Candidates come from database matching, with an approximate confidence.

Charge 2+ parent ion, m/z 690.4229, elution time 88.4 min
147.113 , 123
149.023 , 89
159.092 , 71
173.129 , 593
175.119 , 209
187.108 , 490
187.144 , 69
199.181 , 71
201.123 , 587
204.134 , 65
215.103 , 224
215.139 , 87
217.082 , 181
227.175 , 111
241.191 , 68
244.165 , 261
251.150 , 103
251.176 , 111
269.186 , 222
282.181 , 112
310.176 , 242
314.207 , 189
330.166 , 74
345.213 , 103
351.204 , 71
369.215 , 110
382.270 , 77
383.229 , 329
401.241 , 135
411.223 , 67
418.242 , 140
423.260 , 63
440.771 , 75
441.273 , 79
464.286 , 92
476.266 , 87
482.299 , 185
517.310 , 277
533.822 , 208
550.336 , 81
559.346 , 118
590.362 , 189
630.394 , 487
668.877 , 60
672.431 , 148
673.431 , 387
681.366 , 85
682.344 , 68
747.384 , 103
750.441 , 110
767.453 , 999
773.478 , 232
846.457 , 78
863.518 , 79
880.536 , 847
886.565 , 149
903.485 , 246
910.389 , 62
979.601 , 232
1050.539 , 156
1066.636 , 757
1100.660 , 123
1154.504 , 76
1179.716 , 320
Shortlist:
#1 SIISVIHLVTAAR: 0.99
PTMs: none; Elemental formula: C62H110N18O17; Monoisotopic mass: 1378.8296 Da; Mass error: +1.2 ppm; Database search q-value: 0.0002; Protein: CDP-diacylglycerol--inositol 3-phosphatidyltransferase (Cdipt, P70500); Position in protein: 187-199; Residues the ladder does not order: S1-I2, T10-A12
Peak assignments:
- 767.453: y7
- 880.536: y8
- 1066.636: y10
- 173.129: a2
- 201.123: b2
- 187.108: internal SV
- 630.394: y6
- 383.229: b4-H2O
- 1179.716: y11
- 517.310: y5
- 979.601: y9
- 175.119: y1
- 533.822: y10++
- 314.207: b3
- 590.362: y11++
- 482.299: b5-H2O
- 418.242: y4
- 401.241: b4
- 227.175: internal II
- 251.150: internal IH
- 441.273: y8++ isotope
- 863.518: y8-NH3
- 440.771: y8++
- 199.181: internal II-CO
- 423.260: b8-H2O++

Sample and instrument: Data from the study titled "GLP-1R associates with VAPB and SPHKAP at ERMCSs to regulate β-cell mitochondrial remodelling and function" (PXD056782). The sample was sourced from Rattus norvegicus. Recorded for this sample: material: beta cell line (insulinoma cells); extract: anti-FLAG co-immunoprecipitate, on-bead tryptic digest. For digestion, trypsin was used. Instrument used: Q Exactive. Fragmentation used: HCD.